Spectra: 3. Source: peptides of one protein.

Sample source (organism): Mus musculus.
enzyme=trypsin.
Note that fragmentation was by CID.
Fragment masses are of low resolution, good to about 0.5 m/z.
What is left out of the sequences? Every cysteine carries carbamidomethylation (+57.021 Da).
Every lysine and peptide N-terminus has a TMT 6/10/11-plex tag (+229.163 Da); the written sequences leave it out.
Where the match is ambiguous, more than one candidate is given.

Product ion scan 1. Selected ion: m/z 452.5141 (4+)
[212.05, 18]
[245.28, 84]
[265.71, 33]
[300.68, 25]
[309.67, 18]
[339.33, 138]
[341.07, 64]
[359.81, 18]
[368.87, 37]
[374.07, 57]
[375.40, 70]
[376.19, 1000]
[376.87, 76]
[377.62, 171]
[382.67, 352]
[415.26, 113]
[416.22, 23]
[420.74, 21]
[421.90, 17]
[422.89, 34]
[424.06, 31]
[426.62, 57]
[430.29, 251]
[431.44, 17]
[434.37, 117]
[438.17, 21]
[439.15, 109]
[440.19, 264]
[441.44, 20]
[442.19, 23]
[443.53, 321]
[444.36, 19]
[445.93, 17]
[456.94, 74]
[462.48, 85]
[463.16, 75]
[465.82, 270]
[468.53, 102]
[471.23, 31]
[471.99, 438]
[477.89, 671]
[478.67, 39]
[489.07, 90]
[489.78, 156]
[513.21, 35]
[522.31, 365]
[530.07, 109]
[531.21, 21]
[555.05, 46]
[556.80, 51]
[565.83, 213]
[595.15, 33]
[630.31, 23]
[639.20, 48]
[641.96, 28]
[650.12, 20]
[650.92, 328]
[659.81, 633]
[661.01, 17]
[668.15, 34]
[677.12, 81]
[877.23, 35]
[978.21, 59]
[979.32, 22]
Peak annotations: 376.19 [y1]; 489.07 [y2]; 245.28 [y2++]; 415.26 [y5++]; 465.82 [y6++]; 522.31 [y7++]; 565.83 [y8++]; 639.20 [y9++]; 530.07 [b3]; 677.12 [b4]; 382.67 [b5++]; 877.23 [b6]; 439.15 [b6++]; 978.21 [b7]; 489.78 [b7++]; 595.15 [b9++]; 659.81 [b10++]; 471.23 [y2-H2O]; 430.29 [b6-H2O++]; 650.92 [b10-H2O++]; 531.21 [b3 13C]; 979.32 [b7 13C]
Proposed peptide: SVNFSLTPNEIK, probability 99%

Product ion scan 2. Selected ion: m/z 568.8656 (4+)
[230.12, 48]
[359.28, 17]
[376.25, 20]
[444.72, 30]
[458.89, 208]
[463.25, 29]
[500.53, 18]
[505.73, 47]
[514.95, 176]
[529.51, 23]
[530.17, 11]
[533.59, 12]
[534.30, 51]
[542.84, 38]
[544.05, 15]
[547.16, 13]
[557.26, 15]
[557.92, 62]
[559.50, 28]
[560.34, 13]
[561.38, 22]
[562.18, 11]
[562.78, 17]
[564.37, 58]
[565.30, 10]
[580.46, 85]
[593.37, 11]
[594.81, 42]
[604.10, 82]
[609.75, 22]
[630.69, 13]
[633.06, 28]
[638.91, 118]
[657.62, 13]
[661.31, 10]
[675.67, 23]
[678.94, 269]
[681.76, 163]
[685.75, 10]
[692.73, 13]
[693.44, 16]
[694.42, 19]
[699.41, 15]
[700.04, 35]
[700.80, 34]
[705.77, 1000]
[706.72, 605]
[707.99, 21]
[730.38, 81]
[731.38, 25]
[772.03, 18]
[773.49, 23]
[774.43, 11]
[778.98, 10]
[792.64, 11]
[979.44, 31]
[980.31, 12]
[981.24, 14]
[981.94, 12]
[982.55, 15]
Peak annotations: 376.25 [y1]; 463.25 [y2]; 534.30 [y3]; 730.38 [y5]; 594.81 [y7++]; 678.94 [y9++]; 638.91 [y12+++]; 458.89 [b4++]; 542.84 [b6++]; 514.95 [b8+++]; 580.46 [b10+++]; 564.37 [parent-H2O++++]; 731.38 [y5 13C]
Proposed peptide: ESLKPATKPVASK, probability 99%

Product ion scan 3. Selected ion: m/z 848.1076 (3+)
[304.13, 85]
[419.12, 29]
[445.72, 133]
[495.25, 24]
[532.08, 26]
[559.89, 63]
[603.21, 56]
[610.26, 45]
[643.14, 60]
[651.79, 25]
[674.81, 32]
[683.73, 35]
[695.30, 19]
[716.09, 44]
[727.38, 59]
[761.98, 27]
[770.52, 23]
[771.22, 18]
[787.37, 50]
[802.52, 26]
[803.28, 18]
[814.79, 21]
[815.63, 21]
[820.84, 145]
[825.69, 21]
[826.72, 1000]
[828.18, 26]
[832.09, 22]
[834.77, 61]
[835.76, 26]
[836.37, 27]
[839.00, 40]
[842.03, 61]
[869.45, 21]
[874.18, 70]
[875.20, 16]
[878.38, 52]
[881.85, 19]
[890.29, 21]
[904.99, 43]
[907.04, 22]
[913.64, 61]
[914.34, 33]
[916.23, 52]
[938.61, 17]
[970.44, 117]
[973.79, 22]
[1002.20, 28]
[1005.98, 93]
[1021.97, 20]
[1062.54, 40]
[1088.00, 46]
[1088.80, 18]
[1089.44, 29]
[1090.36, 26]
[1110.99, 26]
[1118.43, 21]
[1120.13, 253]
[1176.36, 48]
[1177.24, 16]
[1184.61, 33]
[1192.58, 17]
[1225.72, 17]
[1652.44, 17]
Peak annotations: 304.13 [y2]; 419.12 [y3]; 532.08 [y4]; 603.21 [y5]; 716.09 [y6]; 787.37 [y7]; 874.18 [y8]; 1002.20 [y9]; 1089.44 [y10]; 1176.36 [y11]; 826.72 [y15++]; 890.29 [b4]; 445.72 [b4++]; 495.25 [b5++]; 1118.43 [b6]; 559.89 [b6++]; 610.26 [b7++]; 683.73 [b8++]; 727.38 [b9++]; 834.77 [b11++]; 878.38 [b12++]; 970.44 [b14++]; 1005.98 [b15++]; 1062.54 [b16++]; 1120.13 [b17++]; 1184.61 [b18++]; 875.20 [y8 13C]; 1177.24 [y11 13C]
Proposed peptide: KTSDVETM[Oxidation]SSQSALALDER, probability 99%

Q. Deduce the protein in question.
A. Microtubule-associated protein 1B (Map1b, P14873).